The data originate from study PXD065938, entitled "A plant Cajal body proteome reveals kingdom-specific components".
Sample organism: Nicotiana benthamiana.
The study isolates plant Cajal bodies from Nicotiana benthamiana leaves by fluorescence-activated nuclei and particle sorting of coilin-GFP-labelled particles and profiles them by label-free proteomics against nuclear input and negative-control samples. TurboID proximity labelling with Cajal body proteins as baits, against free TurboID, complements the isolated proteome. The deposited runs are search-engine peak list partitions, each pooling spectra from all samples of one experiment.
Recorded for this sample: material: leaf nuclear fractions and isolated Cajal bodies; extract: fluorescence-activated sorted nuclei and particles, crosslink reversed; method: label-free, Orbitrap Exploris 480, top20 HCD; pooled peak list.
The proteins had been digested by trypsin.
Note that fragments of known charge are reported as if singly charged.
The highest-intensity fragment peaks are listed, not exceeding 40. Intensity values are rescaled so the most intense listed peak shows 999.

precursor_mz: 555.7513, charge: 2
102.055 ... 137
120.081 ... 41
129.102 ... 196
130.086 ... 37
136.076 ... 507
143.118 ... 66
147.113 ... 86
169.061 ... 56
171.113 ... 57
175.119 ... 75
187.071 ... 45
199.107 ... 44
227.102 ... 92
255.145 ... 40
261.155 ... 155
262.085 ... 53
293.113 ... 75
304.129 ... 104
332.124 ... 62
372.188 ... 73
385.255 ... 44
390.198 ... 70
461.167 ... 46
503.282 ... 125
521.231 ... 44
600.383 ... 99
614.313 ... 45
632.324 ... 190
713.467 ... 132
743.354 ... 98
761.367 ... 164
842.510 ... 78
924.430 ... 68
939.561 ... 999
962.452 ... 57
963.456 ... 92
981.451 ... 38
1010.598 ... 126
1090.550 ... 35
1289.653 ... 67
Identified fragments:
- 147.113: y1 +K
- 261.155: y2 +N
- 390.198: y3 +E
- 503.282: y4 +L
- 632.324: y5 +E
- 761.367: y6 +E
- 924.430: y7 +Y
- 981.451: y8 +G
- 187.071: b2 +EG
- 129.102: y1-H2O
- 130.086: y1-NH3
- 372.188: y3-H2O
- 614.313: y5-H2O
- 743.354: y6-H2O
- 169.061: b2-H2O
- 332.124: b3-H2O
- 461.167: b4-H2O
- 102.055: a1
- 293.113: int YE
- 136.076: imm(Y)
Possible identities:
- EGYEELENK, 0.99
PTMs: none
Elemental formula: C47H71N11O20
Theoretical neutral mass: 1109.4877 Da
Error: +0.3 ppm
Share of listed intensity explained: 49%
Neutral mass: 1109.488 Da
Stretches of unproven order: none